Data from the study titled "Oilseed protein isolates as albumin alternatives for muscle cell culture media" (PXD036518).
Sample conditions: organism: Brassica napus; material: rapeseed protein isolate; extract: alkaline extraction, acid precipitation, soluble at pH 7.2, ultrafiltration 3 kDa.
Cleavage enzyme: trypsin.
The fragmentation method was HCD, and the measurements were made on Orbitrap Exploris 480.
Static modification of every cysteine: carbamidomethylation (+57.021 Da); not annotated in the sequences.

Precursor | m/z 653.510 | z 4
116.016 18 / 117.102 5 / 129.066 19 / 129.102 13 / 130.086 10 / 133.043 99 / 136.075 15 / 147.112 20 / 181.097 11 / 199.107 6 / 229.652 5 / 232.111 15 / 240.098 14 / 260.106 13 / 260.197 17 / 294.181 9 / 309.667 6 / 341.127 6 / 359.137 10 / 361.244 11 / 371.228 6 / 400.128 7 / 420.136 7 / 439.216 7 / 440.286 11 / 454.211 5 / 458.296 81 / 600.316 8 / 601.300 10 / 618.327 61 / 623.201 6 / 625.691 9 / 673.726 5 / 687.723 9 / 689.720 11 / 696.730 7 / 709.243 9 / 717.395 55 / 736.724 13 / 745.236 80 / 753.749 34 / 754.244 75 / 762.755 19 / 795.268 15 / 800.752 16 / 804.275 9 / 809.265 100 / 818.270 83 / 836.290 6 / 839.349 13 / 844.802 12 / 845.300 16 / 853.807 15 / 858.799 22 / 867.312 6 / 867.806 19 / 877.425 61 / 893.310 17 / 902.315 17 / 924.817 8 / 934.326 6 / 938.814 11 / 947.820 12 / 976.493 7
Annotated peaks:
147.112 y1
260.197 y2
361.244 y3
458.296 y4
229.652 y4^2
618.327 y5
309.667 y5^2
717.395 y6
877.425 y7
439.216 y7^2
976.493 y8
839.349 y13^2
129.102 y1-H2O
130.086 y1-NH3
440.286 y4-H2O
600.316 y5-H2O
601.300 y5-NH3
240.098 b2-H2O
400.128 b3-H2O
341.127 int CPT-H2O
359.137 int CPT
420.136 int CVC
133.043 Imm-C(cam)
136.075 Imm-Y
Shortlist: {"EQCCNELYQEDQVCVCPTLK, carrying a calcium ion in place of two protons (+37.947 Da) at an undetermined site": "low"}